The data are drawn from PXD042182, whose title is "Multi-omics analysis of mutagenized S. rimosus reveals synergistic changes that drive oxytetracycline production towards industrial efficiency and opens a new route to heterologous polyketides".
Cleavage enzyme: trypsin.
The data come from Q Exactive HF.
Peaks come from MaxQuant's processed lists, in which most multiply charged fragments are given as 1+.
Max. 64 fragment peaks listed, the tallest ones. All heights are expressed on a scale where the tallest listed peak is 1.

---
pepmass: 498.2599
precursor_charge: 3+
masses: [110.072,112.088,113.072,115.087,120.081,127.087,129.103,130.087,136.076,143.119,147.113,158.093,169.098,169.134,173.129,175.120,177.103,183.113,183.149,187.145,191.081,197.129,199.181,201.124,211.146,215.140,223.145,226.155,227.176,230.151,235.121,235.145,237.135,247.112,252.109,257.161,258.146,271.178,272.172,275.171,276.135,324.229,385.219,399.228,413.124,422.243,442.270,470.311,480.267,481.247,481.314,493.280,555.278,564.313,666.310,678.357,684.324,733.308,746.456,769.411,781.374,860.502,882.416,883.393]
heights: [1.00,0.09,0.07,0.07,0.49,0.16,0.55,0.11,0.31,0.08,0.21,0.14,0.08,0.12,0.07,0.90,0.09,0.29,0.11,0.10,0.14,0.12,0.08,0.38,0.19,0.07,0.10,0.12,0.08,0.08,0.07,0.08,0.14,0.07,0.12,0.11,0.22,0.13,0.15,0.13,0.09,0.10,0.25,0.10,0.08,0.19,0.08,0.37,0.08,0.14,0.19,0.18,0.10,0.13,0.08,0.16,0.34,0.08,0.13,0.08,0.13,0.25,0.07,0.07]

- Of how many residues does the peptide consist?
  The peptide is 13 residues long.

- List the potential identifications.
  EVTKDEINAAFQK
Posterior probability: 99%

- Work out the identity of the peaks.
  - y1, 147.113
- y2, 275.171
- y3, 422.243
- y4, 493.280
- y5, 564.313
- y6, 678.357
- y1-H2O, 129.103
- y1-NH3, 130.087
- y2-H2O, 257.161
- y2-NH3, 258.146
- b5-H2O, 555.278
- b6-H2O, 684.324
- a2, 201.124
- Imm-F, 120.081